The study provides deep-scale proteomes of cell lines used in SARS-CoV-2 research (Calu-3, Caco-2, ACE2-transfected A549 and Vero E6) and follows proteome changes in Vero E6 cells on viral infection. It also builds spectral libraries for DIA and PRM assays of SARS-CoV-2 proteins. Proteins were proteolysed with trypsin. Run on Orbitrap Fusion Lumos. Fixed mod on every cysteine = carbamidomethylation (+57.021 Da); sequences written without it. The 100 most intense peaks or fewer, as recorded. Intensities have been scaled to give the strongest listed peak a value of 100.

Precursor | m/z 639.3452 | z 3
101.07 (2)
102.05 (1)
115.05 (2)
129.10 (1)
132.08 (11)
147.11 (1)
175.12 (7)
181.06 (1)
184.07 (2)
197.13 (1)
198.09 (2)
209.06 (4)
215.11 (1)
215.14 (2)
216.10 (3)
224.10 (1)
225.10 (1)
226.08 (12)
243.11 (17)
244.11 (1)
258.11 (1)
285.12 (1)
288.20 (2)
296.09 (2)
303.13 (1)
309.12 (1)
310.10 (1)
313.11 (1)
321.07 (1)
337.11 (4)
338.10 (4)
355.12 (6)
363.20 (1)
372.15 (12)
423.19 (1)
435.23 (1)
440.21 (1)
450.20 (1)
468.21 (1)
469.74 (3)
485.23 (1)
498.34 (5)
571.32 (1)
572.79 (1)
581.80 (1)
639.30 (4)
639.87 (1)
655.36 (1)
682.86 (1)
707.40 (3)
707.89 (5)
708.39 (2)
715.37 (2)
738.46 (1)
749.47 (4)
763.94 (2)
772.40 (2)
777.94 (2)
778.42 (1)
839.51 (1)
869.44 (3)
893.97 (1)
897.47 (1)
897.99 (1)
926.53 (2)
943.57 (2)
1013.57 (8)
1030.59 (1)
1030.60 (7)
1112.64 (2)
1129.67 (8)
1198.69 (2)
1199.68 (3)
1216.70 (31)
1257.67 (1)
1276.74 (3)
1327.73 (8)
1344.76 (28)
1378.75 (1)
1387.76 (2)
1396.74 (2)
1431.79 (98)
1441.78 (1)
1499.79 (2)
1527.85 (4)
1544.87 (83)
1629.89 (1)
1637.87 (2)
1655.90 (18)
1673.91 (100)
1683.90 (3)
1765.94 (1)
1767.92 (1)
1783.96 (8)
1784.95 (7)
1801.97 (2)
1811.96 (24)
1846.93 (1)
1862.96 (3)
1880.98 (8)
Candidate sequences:
#1 NQELSQSVSSTTRPLLR [99%]
PTMs: none | Formula: C79H138N26O29 | Monoisotopic mass: 1915.0123 Da | Share of listed intensity explained: 77% | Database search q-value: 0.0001 | Stretches of unproven order: S10-R13, P14-L15
What each peak is:
| m/z | ion |
|---|---|
| 175.12 | y1 |
| 288.20 | y2 |
| 498.34 | y4 |
| 943.57 | y8 |
| 1030.60 | y9 |
| 1129.67 | y10 |
| 1216.70 | y11 |
| 1344.76 | y12 |
| 1431.79 | y13 |
| 1544.87 | y14 |
| 1673.91 | y15 |
| 1801.97 | y16 |
| 243.11 | b2 |
| 372.15 | b3 |
| 485.23 | b4 |
| 738.46 | y6-NH3 |
| 839.51 | y7-NH3 |
| 926.53 | y8-NH3 |
| 1013.57 | y9-NH3 |
| 1112.64 | y10-NH3 |
| 1198.69 | y11-H2O |
| 1199.68 | y11-NH3 |
| 1327.73 | y12-NH3 |
| 707.40 | y13-H2O++ |
| 707.89 | y13-NH3++ |
| 1527.85 | y14-NH3 |
| 763.94 | y14-H2O++ |
| 1655.90 | y15-H2O |
| 1783.96 | y16-H2O |
| 225.10 | b2-H2O |
| 226.08 | b2-NH3 |
| 355.12 | b3-NH3 |
| 468.21 | b4-NH3 |
| 215.11 | a2 |
| 198.09 | internal SQ-H2O |
| 216.10 | internal SQ |
| 258.11 | internal QE |
| 285.12 | internal SQS-H2O |
| 303.13 | internal SQS |
| 101.07 | Q immonium |
| 102.05 | E immonium |
| 244.11 | b2 iso1 |